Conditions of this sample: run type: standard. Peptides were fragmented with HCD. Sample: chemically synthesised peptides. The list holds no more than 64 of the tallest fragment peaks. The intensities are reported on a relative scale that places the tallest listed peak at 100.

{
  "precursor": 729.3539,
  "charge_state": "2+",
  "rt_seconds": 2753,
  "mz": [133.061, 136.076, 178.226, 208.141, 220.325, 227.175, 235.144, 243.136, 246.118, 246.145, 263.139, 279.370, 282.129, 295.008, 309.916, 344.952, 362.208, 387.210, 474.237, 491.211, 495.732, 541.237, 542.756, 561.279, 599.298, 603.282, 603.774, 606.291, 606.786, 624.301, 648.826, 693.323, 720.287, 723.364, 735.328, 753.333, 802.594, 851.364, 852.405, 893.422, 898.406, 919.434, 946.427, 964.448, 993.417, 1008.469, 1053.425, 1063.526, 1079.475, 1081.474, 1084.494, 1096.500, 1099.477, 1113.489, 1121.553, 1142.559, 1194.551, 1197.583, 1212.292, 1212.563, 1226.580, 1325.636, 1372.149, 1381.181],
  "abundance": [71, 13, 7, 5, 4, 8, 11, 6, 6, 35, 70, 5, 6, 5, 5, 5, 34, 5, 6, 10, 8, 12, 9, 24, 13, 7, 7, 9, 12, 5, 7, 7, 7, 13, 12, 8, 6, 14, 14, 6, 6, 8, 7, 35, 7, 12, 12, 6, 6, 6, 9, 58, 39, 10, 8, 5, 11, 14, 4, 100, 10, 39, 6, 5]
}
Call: YVVPTYESC[+57.0215]LLN, probability 99%
Elemental formula: C66H100N14O21S
Explained intensity: 59%
Neutral mass: 1456.693 Da
Labelled peaks:
  1212.563 b10
  133.061 y1
  263.139 b2
  1096.500 y9
  1325.636 b11
  1099.477 b9
  246.145 y2
  362.208 b3
  136.076 Imm-Y
  723.364 b6
  735.328 y6
  235.144 a2
  1194.551 b10-H2O
  491.211 int. PTYE
  606.291 y5
  227.175 int. LL
  898.406 y7
  1079.475 y9-NH3
  1081.474 b9-H2O
  474.237 int. SC[+57.0215]LL